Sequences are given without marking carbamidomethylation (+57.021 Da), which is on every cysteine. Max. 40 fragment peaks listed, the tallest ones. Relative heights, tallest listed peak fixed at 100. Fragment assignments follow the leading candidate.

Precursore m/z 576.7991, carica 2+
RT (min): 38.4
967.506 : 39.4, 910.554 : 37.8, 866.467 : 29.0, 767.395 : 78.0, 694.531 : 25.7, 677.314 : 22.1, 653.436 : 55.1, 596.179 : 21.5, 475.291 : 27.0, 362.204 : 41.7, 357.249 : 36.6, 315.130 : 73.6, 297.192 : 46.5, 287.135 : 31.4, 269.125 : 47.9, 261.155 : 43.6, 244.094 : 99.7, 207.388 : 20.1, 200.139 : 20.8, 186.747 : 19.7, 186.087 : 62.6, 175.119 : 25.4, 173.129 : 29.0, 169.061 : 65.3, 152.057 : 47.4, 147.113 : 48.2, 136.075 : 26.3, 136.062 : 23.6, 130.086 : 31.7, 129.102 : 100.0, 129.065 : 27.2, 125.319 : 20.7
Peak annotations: 147.11 = y1, 261.16 = y2, 362.20 = y3, 475.29 = y4, 767.40 = y6, 866.47 = y7, 967.51 = y8, 186.09 = b2, 287.14 = b3, 129.10 = y1-H2O, 130.09 = y1-NH3, 169.06 = b2-NH3, 269.13 = b3-H2O, 136.08 = imm. Y
Call: GQTVYELTNK
Confidence: very strong
Molecular formula: C50H81N13O18
Calculated monoisotopic mass: 1151.5823 Da
Precursor mass error: +1.2 ppm
Bonds covered: 7 of 9
Organism: Cupriavidus metallidurans
Observed mass: 1151.584 Da
Stretches of unproven order: G1-Q2, Y5-E6

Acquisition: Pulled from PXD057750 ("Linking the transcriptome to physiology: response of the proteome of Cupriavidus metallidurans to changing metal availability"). Organism(s): Cupriavidus metallidurans CH34. Sample conditions: medium: Tris-buffered mineral salt medium with sodium gluconate. The protein sample was treated with trypsin for digestion. Acquired on Orbitrap Exploris 480 with HCD.